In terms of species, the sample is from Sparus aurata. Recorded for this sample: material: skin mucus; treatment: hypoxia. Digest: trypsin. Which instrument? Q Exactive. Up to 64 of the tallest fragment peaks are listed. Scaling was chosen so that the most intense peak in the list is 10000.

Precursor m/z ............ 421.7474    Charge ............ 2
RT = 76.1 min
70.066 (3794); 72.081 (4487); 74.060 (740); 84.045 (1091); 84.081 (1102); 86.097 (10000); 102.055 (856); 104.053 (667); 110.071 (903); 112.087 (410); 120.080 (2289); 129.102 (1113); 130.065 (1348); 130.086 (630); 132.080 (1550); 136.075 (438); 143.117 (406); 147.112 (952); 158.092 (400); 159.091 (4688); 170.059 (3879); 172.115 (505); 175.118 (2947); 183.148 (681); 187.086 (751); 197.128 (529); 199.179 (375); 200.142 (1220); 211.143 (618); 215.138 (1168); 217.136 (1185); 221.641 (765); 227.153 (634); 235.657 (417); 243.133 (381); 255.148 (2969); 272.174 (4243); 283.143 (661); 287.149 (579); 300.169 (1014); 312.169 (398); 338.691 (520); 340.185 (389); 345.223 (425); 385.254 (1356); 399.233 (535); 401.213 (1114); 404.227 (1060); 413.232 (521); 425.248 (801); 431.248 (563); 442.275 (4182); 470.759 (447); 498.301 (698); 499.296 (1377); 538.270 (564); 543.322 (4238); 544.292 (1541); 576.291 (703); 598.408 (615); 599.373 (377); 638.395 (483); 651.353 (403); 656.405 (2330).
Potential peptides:
1) WLTPGLR	very high
Modifications: none; Calculated mass: 841.4810 Da; Mass error: -0.9 ppm; Bonds covered: 5 of 6; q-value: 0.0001; Precursor neutral mass: 841.480 Da
Identified fragments: imm. P = 70.066; imm. T = 74.060; imm. L/I = 86.097; imm. R-NH3 = 112.087; y1-NH3 = 158.092; imm. W = 159.091; y1 = 175.118; internal LT-H2O = 197.128; internal LT = 215.138; y4++ = 221.641; a2 = 272.174; b2 = 300.169; y3 = 345.223; b3 = 401.213; parent-NH3++ = 413.232; y4-NH3 = 425.248; y4 = 442.275; y5 = 543.322; y6-H2O = 638.395; y6 = 656.405
Another precursor seems to contribute: LREVVETPLLHPER (4+), giving b3 = 399.233; b4 = 498.301; y4 = 538.270; y5 = 651.353